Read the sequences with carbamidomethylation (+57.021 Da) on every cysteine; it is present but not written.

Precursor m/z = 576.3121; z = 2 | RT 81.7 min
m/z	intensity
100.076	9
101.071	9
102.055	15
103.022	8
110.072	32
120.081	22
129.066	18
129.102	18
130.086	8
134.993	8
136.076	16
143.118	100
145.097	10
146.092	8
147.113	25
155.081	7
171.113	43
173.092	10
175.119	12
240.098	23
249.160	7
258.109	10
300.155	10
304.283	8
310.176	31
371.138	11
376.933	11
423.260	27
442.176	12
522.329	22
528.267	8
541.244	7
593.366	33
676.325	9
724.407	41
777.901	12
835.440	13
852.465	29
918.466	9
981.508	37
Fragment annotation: 147.113 -> y1 +K; 310.176 -> y2 +Y; 423.260 -> y3 +I; 522.329 -> y4 +V; 593.366 -> y5 +A; 724.407 -> y6 +M; 852.465 -> y7 +Q; 981.508 -> y8 +E; 171.113 -> b2 +GL; 300.155 -> b3 +E; 129.102 -> y1-H2O; 130.086 -> y1-NH3; 835.440 -> y7-NH3; 541.244 -> b5-H2O; 143.118 -> a2; 240.098 -> int(EQ-H2O); 258.109 -> int(EQ); 101.071 -> Imm-Q; 102.055 -> Imm-E; 136.076 -> Imm-Y
Plausible peptides:
#1 GLEQMAVIYK | 0.99
Calculated mass: 1150.6056 Da
Precursor error: +3.5 ppm
Protein: Zinc finger protein 70 (ZNF70, Q9UC06)
Residues: 40-49
Species: Homo sapiens

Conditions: The sample is from Homo sapiens. Sample conditions: strain: U2OS; material: cells; method: Q Exactive HF. For digestion, trypsin was used. Fragmentation type: HCD.